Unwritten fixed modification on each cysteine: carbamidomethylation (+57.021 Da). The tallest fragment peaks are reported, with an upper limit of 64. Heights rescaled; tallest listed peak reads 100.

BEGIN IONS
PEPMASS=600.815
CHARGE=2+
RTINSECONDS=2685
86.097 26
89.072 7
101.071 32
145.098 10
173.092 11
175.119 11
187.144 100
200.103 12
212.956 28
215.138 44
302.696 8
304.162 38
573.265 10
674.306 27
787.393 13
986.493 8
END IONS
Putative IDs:
#1 TLAQITGPDER (99%)
Mods: none
Molecular formula: C50H85N15O19
Monoisotopic mass: 1199.6146 Da
Cleavages seen: 6 of 10
Protein: UDP-N-acetylmuramoyl-tripeptide--D-alanyl-D-alanine ligase (murF, A0AAJ5VDN2)
Neutral mass: 1199.615 Da
Order not shown by the fragments: T1-L2, A3-Q4, G7-D9
Identified fragments: y1 175.119; y2 304.162; y5 573.265; y6 674.306; y7 787.393; y9 986.493; b2 215.138; a2 187.144; internal AQ 200.103; L/I immonium 86.097; Q immonium 101.071

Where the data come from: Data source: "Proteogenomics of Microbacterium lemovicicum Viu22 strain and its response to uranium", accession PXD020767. The sample under study is from Microbacterium sp. LEw-1055. Sample details: strain: Viu22. Protease used: trypsin. Recorded on Q Exactive HF.